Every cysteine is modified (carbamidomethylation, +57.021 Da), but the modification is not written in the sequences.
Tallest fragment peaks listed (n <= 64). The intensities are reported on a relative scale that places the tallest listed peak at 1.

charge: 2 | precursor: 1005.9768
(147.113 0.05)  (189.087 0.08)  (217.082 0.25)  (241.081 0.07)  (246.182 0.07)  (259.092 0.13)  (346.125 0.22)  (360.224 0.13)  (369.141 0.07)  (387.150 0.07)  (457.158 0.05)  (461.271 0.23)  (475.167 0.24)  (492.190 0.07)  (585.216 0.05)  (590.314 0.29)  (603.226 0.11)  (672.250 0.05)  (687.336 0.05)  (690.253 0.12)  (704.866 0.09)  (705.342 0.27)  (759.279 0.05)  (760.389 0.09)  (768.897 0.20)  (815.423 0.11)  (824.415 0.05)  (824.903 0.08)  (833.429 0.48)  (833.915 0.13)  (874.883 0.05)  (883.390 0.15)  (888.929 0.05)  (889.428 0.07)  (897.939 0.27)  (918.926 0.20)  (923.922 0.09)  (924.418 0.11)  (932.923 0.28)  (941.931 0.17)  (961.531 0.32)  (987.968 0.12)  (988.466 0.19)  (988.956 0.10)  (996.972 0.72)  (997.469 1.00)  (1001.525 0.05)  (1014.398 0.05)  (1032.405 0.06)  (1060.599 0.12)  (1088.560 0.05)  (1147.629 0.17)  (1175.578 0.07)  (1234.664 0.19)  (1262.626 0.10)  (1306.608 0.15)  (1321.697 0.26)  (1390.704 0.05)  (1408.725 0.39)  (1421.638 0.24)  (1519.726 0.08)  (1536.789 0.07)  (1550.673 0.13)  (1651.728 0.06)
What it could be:
- SEEEQSSSSVKKDETNVK 99%
Molecular formula: C80H135N23O37
Monoisotopic mass: 2009.9389 Da
Precursor mass error: +0.1 ppm
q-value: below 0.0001
Order not shown by the fragments: S1-E2
Peak annotations:
147.113	y1
246.182	y2
360.224	y3
461.271	y4
590.314	y5
705.342	y6
833.429	y7
961.531	y8
1060.599	y9
1147.629	y10
1234.664	y11
1321.697	y12
1408.725	y13
704.866	y13²⁺
1536.789	y14
768.897	y14²⁺
897.939	y16²⁺
217.082	b2
346.125	b3
475.167	b4
603.226	b5
690.253	b6
1306.608	b12
1421.638	b13
1550.673	b14
1651.728	b15
883.390	b16²⁺
932.923	b17²⁺
687.336	y6-H2O
815.423	y7-H2O
1390.704	y13-H2O
760.389	y14-NH3²⁺
824.415	y15-H2O²⁺
824.903	y15-NH3²⁺
888.929	y16-H2O²⁺
889.428	y16-NH3²⁺
457.158	b4-H2O
585.216	b5-H2O
672.250	b6-H2O
759.279	b7-H2O
1032.405	b10-H2O
874.883	b16-NH3²⁺
923.922	b17-H2O²⁺
924.418	b17-NH3²⁺
189.087	a2
996.972	p-H2O²⁺
997.469	p-NH3²⁺
241.081	internal EE-H2O
259.092	internal EE
369.141	internal EEQ-H2O
387.150	internal EEQ

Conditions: Sample source (organism): Homo sapiens. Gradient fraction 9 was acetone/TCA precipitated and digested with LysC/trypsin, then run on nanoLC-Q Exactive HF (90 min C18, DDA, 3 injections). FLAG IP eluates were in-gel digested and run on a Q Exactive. The sample was digested using trypsin.